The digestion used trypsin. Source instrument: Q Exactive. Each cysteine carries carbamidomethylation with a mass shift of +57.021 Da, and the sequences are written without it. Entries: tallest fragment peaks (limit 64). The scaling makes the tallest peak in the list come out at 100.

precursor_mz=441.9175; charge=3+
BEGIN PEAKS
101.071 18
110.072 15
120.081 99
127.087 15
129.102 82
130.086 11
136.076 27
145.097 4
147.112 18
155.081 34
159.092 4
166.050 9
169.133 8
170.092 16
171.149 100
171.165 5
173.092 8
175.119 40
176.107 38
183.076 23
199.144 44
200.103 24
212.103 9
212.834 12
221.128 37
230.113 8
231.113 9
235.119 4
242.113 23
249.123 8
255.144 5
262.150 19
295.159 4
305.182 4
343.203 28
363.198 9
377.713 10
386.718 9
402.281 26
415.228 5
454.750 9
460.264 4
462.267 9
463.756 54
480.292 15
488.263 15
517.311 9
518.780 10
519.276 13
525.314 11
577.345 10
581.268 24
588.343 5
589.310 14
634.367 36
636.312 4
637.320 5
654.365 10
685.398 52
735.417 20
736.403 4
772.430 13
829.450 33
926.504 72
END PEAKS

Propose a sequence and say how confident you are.
VVAQPGSPADKVR
Chance of being right: 0.99

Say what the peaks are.
101.071 = immonium Q, 127.087 = int(PG-CO), 155.081 = int(PG), 171.149 = a2, 175.119 = y1, 199.144 = b2, 200.103 = int(AQ), 242.113 = int(PGS), 343.203 = y6 2+, 377.713 = y7-H2O 2+, 386.718 = y7 2+, 402.281 = y3, 415.228 = y8 2+, 454.750 = y9-H2O 2+, 463.756 = y9 2+, 517.311 = y4, 518.780 = y10-H2O 2+, 519.276 = y10-NH3 2+, 588.343 = y5, 685.398 = y6, 736.403 = b8, 772.430 = y7, 829.450 = y8, 926.504 = y9

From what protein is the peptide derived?
Uncharacterized protein (DPMN_118122, A0A9D4JN80), residues 2766 to 2778.